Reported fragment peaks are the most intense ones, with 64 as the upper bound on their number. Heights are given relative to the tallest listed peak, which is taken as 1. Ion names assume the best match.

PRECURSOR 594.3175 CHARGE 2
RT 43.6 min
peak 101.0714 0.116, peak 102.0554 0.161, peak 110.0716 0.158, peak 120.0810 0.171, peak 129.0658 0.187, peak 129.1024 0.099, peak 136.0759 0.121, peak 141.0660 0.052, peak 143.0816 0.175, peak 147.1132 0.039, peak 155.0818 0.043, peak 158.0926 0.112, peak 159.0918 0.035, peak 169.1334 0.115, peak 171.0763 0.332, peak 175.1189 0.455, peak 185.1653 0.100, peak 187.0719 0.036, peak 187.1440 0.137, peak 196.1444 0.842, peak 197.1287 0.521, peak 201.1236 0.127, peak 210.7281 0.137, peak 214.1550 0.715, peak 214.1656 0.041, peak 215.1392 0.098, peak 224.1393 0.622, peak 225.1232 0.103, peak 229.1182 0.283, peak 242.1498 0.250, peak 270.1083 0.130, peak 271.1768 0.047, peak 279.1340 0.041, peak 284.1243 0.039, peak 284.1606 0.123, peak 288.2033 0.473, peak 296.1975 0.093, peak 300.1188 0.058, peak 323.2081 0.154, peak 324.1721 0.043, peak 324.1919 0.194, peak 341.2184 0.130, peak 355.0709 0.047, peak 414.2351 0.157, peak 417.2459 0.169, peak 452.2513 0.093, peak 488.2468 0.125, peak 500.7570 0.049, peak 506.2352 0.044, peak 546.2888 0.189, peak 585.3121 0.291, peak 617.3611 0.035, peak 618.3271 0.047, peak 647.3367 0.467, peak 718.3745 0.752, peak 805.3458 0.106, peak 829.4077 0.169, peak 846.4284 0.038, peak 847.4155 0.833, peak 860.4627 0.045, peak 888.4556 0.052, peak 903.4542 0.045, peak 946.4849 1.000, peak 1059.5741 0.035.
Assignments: 175.12 = y(1), 288.20 = y(2), 417.25 = y(3), 546.29 = y(4), 647.34 = y(5), 324.17 = y(5)^2+, 718.37 = y(6), 847.42 = y(7), 946.48 = y(8), 1059.57 = y(9), 242.15 = b(2), 341.22 = b(3), 158.09 = y(1)-NH3, 271.18 = y(2)-NH3, 829.41 = y(7)-H2O, 224.14 = b(2)-H2O, 225.12 = b(2)-NH3, 323.21 = b(3)-H2O, 324.19 = b(3)-NH3, 452.25 = b(4)-H2O, 101.07 = a(1), 214.16 = a(2), 585.31 = prec-H2O^2+, 201.12 = internal-VE-CO, 229.12 = internal-VE, 102.06 = Imm-E
Suggested sequence: QLVEATEELR
Estimated confidence: almost certain
Could also be: n/a
PTMs: none
Monoisotopic mass: 1186.6194 Da
Explained intensity: 63%
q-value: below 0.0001
From protein: Laminin subunit beta-2 (LAMB2, P55268)
Location: 1257-1266
Species: Homo sapiens
Precursor neutral mass: 1186.620 Da
Termini: one end was not made by the enzyme
Order taken from the database: none

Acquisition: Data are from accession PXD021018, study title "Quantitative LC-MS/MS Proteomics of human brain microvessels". Sample species: Homo sapiens. Brain microvessel protein solubilised with sodium deoxycholate, FASP digestion with Lys-C and trypsin, C18 desalting; 180 min reversed-phase gradient on UltiMate 3000 nanoLC coupled to Q Exactive HF, positive mode data-dependent acquisition. Sample details: material: brain microvessels; extract: tryptic peptides (FASP). The protein sample was treated with trypsin for digestion. Precursors were fragmented using HCD; instrument: Q Exactive HF.